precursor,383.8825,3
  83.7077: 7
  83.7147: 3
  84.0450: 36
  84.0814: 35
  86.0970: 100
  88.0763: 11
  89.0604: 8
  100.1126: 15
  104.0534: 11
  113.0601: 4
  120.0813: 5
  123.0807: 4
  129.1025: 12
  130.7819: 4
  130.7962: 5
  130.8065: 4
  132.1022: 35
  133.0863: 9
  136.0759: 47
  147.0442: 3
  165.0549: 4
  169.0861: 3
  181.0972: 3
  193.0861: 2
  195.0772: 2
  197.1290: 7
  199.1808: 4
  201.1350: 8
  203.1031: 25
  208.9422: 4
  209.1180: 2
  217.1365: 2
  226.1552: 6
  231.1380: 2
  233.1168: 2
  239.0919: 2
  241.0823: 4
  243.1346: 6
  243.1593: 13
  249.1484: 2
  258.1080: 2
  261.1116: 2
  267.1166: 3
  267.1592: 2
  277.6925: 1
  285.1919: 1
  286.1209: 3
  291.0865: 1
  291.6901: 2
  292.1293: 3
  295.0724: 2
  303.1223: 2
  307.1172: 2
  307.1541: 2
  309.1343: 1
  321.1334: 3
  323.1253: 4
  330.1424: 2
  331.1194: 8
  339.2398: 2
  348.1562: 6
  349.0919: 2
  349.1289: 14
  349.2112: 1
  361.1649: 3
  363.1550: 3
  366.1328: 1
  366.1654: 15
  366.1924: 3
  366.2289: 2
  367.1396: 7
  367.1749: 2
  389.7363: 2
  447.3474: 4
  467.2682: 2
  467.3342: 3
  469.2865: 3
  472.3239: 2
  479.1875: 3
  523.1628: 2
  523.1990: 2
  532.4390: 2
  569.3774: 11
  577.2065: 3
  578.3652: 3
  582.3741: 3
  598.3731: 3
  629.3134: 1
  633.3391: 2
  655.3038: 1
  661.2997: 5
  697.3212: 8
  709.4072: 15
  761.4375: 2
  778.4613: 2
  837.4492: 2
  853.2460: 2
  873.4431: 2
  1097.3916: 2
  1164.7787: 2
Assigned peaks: y1 (132.1022); b2 (226.1552); b4 (467.3342); b5 (598.3731); b6 (761.4375); y2-H2O (243.1346); internal PKL (339.2398); internal PKLMY (633.3391); immonium E-H2O (84.0450); immonium K-NH3 (84.0814); immonium L/I (86.0970); immonium M (104.0534); immonium Y (136.0759)
Rank 1: KPKLMYQEL 0.95
Calculated monoisotopic mass: 1148.6264 Da | Precursor mass error: -0.6 ppm | Bonds covered: 5 of 8 | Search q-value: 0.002 | Neutral mass: 1148.626 Da | Order not shown by the fragments: K1-P2, K3-L4, Q7-E8

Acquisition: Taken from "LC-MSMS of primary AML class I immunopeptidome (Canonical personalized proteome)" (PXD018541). Material from Homo sapiens was analysed. The analysis was done without digesting the sample with a protease. Mass spectrometer: Q Exactive HF.